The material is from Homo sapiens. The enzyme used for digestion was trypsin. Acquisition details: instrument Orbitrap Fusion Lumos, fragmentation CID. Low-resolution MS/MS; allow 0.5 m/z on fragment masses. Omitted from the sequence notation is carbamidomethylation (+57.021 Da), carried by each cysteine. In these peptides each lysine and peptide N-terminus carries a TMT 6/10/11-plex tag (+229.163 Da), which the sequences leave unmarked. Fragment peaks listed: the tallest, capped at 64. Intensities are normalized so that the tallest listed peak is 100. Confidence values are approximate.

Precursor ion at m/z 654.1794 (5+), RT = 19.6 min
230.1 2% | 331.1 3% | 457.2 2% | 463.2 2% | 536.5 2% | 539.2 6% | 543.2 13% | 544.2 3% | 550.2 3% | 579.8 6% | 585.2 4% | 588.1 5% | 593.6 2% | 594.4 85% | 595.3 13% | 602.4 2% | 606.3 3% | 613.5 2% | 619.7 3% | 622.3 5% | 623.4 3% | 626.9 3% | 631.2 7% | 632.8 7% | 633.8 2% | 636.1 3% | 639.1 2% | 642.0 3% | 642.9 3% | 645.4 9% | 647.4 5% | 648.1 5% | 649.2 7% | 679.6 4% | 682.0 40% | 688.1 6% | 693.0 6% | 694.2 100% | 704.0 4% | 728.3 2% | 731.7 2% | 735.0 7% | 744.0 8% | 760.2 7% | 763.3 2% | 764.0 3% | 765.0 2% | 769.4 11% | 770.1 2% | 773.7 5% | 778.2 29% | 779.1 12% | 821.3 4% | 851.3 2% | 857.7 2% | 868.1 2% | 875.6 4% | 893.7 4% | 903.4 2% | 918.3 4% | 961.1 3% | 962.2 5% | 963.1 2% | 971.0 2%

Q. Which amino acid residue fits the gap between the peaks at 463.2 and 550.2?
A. Observed difference: 87.0. Matching residue: serine (S). Residue mass: 87.0.

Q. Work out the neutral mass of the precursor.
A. 3265.861 Da, obtained as 5 × (m/z − 1.00728).

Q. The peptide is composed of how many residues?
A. The peptide has 23 residues.

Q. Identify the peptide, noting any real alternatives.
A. TPDGNKSPAPKPSDLRPGDVSSK (high)

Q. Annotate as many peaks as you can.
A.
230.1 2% unassigned | 331.1 3% b1 | 457.2 2% unassigned | 463.2 2% y2 | 536.5 2% unassigned | 539.2 6% unassigned | 543.2 13% b3 | 544.2 3% b3+i | 550.2 3% y3 | 579.8 6% unassigned | 585.2 4% unassigned | 588.1 5% unassigned | 593.6 2% unassigned | 594.4 85% y9²⁺ or b11³⁺ | 595.3 13% unassigned | 602.4 2% unassigned | 606.3 3% unassigned | 613.5 2% unassigned | 619.7 3% unassigned | 622.3 5% unassigned | 623.4 3% unassigned | 626.9 3% unassigned | 631.2 7% unassigned | 632.8 7% unassigned | 633.8 2% unassigned | 636.1 3% unassigned | 639.1 2% unassigned | 642.0 3% unassigned | 642.9 3% unassigned | 645.4 9% unassigned | 647.4 5% unassigned | 648.1 5% unassigned | 649.2 7% unassigned | 679.6 4% unassigned | 682.0 40% unassigned | 688.1 6% unassigned | 693.0 6% unassigned | 694.2 100% b14³⁺ | 704.0 4% unassigned | 728.3 2% unassigned | 731.7 2% unassigned | 735.0 7% unassigned | 744.0 8% y12²⁺ | 760.2 7% unassigned | 763.3 2% unassigned | 764.0 3% unassigned | 765.0 2% unassigned | 769.4 11% unassigned | 770.1 2% unassigned | 773.7 5% unassigned | 778.2 29% b16-H2O³⁺ or b16-NH3³⁺ | 779.1 12% unassigned | 821.3 4% unassigned | 851.3 2% unassigned | 857.7 2% unassigned | 868.1 2% unassigned | 875.6 4% unassigned | 893.7 4% unassigned | 903.4 2% unassigned | 918.3 4% unassigned | 961.1 3% unassigned | 962.2 5% unassigned | 963.1 2% unassigned | 971.0 2% unassigned

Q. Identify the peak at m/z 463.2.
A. The ion y2 gives the peak at m/z 463.2; it corresponds to the last 2 residues (SK), charge 1+.

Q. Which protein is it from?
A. Caldesmon (CALD1, Q05682), residues 753 to 775.

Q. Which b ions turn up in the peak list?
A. b1, b3 and b14.

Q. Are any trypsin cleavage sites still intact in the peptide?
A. Number missed: 1, directly after K6.